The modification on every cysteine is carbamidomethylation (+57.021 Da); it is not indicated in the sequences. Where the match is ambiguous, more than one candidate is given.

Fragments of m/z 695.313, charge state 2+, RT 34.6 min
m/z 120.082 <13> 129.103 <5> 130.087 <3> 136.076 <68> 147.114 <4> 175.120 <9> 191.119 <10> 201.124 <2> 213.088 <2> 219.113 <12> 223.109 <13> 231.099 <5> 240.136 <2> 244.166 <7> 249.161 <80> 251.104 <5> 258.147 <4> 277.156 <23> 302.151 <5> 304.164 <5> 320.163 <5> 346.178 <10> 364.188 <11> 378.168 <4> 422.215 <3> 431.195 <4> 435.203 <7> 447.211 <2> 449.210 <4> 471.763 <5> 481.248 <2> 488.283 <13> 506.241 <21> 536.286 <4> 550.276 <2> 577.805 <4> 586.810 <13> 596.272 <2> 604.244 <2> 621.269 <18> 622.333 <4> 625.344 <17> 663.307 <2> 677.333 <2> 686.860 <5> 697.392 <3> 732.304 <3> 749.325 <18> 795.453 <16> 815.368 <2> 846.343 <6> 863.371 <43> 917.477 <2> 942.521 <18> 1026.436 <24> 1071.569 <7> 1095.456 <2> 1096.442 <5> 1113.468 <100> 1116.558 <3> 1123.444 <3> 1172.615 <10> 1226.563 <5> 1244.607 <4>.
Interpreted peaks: y_1+ 175.120, y_2+ 304.164, y_3+ 435.203, y_4+ 506.241, y_5+ 621.269, y_6+ 749.325, y_7+ 863.371, y_8+ 1026.436, y_9+ 1113.468, y_10+ 1226.563, b_2+ 277.156, b_3+ 364.188, y_5-NH3+ 604.244, y_6-NH3+ 732.304, y_7-NH3+ 846.343, y_9-H2O+ 1095.456, y_9-NH3+ 1096.442, b_3-H2O+ 346.178, a_2+ 249.161, int. LS 201.124, int. SY-CO 223.109, int. SY 251.104, imm Y 136.076
Rank 1: YLSYNQDAMER, probability 99%
Monoisotopic mass: 1388.6031 Da; Bonds covered: 10 of 10; Source protein: DDB1- and CUL4-associated factor 1 (DCAF1, Q9Y4B6); Position in protein: 419-429; Residues whose order the peaks leave open: none
Probable second peptide in the scan: FATEFVAHGGVQK, charge 2, m/z 695.86; its peaks: y_1+ 147.114, b_2+ 219.113, b_3+ 320.163, y_5+ 488.283, b_5+ 596.272, y_6+ 625.344, y_8+ 795.453, y_9+ 942.521, y_10+ 1071.569, b_11+ 1116.558, y_11+ 1172.615, b_12+ 1244.607

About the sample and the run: Species of origin: Homo sapiens. Acquired with HCD fragmentation.